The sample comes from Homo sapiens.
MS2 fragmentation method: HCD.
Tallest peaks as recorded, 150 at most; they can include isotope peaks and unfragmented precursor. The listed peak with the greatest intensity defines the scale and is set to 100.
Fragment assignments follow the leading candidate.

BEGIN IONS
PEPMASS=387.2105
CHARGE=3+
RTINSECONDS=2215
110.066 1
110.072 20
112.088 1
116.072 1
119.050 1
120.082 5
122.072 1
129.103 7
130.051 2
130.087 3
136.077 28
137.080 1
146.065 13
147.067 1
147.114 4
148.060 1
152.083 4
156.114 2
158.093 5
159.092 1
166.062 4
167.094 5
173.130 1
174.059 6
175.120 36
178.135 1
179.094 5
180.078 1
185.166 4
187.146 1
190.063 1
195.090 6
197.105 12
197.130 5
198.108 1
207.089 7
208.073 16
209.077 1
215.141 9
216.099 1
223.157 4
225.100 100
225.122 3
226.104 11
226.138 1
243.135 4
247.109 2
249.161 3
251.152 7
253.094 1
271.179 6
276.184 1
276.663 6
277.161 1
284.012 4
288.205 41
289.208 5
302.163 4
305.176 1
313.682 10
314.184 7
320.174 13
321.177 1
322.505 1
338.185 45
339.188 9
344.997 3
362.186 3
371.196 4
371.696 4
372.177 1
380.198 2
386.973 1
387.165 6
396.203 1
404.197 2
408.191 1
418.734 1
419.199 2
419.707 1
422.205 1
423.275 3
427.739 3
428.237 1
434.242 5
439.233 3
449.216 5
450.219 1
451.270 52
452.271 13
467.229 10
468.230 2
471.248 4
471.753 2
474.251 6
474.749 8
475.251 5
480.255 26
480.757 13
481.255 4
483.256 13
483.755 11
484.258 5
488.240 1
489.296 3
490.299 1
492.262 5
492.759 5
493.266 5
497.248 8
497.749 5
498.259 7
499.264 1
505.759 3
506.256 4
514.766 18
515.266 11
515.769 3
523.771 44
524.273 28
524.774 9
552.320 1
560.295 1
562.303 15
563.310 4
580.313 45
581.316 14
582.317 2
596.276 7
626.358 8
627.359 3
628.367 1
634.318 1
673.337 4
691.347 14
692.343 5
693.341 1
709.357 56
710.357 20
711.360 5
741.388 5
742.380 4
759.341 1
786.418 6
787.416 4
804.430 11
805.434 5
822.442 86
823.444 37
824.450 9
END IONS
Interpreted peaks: y1 +R at 175.12; y2 +L at 288.21; y6 at 822.44; y7++ +H at 480.26; y8++ +S at 523.77; b3 +LSH at 338.19; b4 +L at 451.27; b4++ at 226.14; b5 +E at 580.31; b6 +E at 709.36; y1-NH3 at 158.09; y2-NH3 at 271.18; y3-NH3 at 434.24; y6-H2O at 804.43; y7-H2O++ at 471.25; y8-H2O++ at 514.77; b3-H2O at 320.17; b5-H2O at 562.30; b6-H2O at 691.35; a2 at 173.13; a4 at 423.28; a5 at 552.32; int(SH-CO) at 197.11; int(SH-H2O) at 207.09; int(LE-CO) at 215.14; int(HL-CO) at 223.16; int(SH) at 225.10; int(LE) at 243.14; int(HL) at 251.15; int(HLE-H2O) at 362.19; int(LEE) at 372.18; int(HLE) at 380.20; int(SHLE) at 467.23; imm(H) at 110.07; imm(R-NH3) at 112.09; imm(Y) at 136.08; imm(Y) 13C at 137.08; int(SH-CO) 13C at 198.11; int(SH) 13C at 226.10; y2 13C at 289.21; b3-H2O 13C at 321.18; b3 13C at 339.19; b4 13C at 452.27; int(SHLE) 13C at 468.23; y7-H2O++ 13C at 471.75; y7++ 13C at 480.76; y7++ 13C2 at 481.26; y8-H2O++ 13C at 515.27; y8-H2O++ 13C2 at 515.77; y8++ 13C at 524.27; y8++ 13C2 at 524.77; b5-H2O 13C at 563.31; b5 13C at 581.32; b5 13C2 at 582.32; b6 13C at 710.36; b6 13C2 at 711.36; y6-H2O 13C at 805.43; y6 13C at 823.44; y6 13C2 at 824.45
Proposed sequence: LSHLEEYLR (0.99)
Molecular formula: C52H82N14O16
Precursor mass error: +5.5 ppm
Share of listed intensity explained: 74%
Cleavages seen: 8 of 8
Precursor neutral mass: 1158.610 Da
Stretches of unproven order: none